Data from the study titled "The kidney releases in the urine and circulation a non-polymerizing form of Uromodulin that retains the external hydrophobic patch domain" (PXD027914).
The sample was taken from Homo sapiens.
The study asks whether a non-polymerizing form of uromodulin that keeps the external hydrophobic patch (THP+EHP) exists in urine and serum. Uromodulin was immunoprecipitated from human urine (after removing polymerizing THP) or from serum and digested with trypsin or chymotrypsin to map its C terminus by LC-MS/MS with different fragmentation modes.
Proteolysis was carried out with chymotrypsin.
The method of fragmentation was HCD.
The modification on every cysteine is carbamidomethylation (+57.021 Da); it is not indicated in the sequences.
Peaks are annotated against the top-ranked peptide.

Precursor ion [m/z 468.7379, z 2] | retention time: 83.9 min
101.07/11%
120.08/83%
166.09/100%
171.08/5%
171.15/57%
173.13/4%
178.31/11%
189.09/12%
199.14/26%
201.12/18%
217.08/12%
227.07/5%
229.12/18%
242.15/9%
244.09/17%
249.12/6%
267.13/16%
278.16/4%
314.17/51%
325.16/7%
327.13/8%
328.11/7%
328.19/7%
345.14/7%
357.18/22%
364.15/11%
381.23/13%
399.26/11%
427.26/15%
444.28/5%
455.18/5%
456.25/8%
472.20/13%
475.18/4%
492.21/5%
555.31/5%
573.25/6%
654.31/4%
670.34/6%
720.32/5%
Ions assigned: 101.07 is immonium Q; 120.08 is immonium F; 166.09 is y1; 171.15 is a2; 189.09 is int. DT-CO; 199.14 is b2; 201.12 is int. DL-CO; 217.08 is int. DT; 229.12 is int. DL; 242.15 is int. LQ; 244.09 is int. QD; 249.12 is y2-H2O; 267.13 is y2; 314.17 is b3; 327.13 is int. QDT-H2O; 328.19 is int. VDL; 345.14 is int. QDT; 357.18 is int. DLQ; 364.15 is y3-H2O; 399.26 is a4; 427.26 is b4; 456.25 is int. VDLQ; 472.20 is int. DLQD; 492.21 is y4-H2O; 555.31 is b5; 670.34 is b6; 720.32 is y6-H2O
Candidates, best first: {"VVDLQDTF": "99%"}
Mods: none | Theoretical neutral mass: 935.4600 Da | Bonds covered: 6 of 7 | Neutral mass: 935.461 Da | Residues the ladder does not order: none